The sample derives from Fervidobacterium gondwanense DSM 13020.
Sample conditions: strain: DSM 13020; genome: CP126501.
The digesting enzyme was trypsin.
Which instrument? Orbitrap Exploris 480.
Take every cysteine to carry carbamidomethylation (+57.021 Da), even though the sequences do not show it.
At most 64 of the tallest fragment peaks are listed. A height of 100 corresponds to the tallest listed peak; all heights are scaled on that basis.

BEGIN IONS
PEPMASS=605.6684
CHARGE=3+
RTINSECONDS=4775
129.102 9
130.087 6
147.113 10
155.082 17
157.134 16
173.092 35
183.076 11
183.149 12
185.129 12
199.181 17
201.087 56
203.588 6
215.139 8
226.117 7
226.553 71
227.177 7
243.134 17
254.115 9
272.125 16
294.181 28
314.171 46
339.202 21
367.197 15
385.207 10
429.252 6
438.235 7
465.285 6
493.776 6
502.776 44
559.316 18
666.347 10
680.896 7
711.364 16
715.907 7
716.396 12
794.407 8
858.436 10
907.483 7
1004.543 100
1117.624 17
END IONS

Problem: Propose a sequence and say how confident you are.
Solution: EAALAELLPLQKEDFK
Match confidence: very strong
Not ruled out: none

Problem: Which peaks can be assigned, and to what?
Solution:
ion	m/z
y1-H2O	129.102
y1-NH3	130.087
y1	147.113
int. AL-CO	157.134
a2	173.092
b2-H2O	183.076
int. AL	185.129
int. LL-CO	199.181
b2	201.087
int. EL-CO	215.139
int. LL	227.177
int. EL	243.134
b3-H2O	254.115
b3	272.125
y2	294.181
int. LAE	314.171
int. PLQ	339.202
b4-H2O	367.197
b4	385.207
b5-H2O	438.235
y8-H2O++	493.776
y8++	502.776
y9++	559.316
y5	666.347
int. PLQKED	711.364
y12++	715.907
y6	794.407
y7	907.483
y8	1004.543
y9	1117.624